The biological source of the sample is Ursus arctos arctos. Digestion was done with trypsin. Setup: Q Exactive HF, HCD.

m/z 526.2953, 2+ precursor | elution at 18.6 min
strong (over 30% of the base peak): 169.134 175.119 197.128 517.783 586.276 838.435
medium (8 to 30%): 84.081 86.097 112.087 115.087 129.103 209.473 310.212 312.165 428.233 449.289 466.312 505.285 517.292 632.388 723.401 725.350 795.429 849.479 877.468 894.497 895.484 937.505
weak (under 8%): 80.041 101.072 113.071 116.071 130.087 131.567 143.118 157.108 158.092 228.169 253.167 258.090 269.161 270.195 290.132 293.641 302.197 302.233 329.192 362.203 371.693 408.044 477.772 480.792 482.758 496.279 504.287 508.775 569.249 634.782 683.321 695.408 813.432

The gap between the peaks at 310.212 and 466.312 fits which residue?
Difference 156.100, in line with arginine (R) (residue mass 156.101).

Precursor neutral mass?
First m/z − 1.00728, then × 2: 1050.576 Da.

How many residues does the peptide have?
The peptide is 9 residues long.

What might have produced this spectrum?
* PVLRPC[+57.0215]PGR (prob. 0.99)

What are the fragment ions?
Imm-L/I (86.10), Imm-R-NH3 (112.09), y1-H2O (157.11), y1-NH3 (158.09), a2 (169.13), y1 (175.12), b2 (197.13), int PC[+57.0215] (258.09), int LR (270.20), y5 2+ (293.64), b3 (310.21), y3-NH3 (312.17), y3 (329.19), b6 2+ (362.20), y6 2+ (371.69), y7 2+ (428.23), b4-NH3 (449.29), b4 (466.31), y8 2+ (477.77), precursor-H2O 2+ (517.29), precursor-NH3 2+ (517.78), y5-NH3 (569.25), y5 (586.28), b6 (723.40), y6-NH3 (725.35), y7-NH3 (838.44), a8 (849.48), b8 (877.47), y8-NH3 (937.51)

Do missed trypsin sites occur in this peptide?
Zero.

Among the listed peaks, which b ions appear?
b2, b3, b4, b6 and b8.